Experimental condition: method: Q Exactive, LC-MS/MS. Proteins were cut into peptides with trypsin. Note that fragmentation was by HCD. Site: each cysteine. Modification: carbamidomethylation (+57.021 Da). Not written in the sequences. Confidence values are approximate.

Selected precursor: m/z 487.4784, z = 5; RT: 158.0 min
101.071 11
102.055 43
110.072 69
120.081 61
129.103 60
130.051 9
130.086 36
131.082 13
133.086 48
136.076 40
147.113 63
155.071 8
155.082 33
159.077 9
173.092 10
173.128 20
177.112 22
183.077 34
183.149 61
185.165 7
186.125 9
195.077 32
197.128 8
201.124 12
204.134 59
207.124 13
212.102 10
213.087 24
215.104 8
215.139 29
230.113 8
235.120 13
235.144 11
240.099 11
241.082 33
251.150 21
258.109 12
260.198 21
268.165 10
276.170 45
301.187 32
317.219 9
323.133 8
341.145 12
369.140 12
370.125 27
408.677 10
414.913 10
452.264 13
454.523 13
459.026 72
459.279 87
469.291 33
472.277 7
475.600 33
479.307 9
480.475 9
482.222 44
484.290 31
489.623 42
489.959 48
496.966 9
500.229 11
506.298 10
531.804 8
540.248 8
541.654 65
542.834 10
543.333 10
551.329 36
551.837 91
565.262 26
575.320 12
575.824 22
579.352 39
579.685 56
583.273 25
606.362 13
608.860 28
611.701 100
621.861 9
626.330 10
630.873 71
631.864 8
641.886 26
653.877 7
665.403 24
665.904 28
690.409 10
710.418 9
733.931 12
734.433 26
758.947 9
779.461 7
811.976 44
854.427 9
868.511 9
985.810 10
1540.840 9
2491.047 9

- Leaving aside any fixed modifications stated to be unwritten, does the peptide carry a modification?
  No, nothing to report.

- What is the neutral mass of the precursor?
  2432.356 Da, obtained as 5 × (m/z − 1.00728).

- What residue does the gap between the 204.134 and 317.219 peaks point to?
  The gap comes to 113.085. The residue that fits is leucine or isoleucine (L/I), residue mass 113.084.

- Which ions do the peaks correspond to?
  101.071  a1
102.055  imm E
110.072  imm H
129.103  y1-H2O
130.086  y1-NH3
147.113  y1
186.125  y2-H2O
204.134  y2
230.113  a2
240.099  b2-H2O
241.082  b2-NH3
258.109  b2
268.165  int. PLG
276.170  y5++
317.219  y3
369.140  b3-H2O
370.125  b3-NH3
482.222  b4-H2O
489.623  y13+++
489.959  y13+++ 13C
500.229  b4
541.654  y15+++
551.329  y5
579.352  y16+++
579.685  y16+++ 13C
583.273  b5-H2O
608.860  y11++
611.701  y17+++
665.403  y12++
665.904  y12++ 13C
733.931  y13++
811.976  y15++
868.511  y16++
1540.840  b14-NH3

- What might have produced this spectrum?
  QEELTPLGVHLARLPVEPHIGK
Posterior probability: 0.99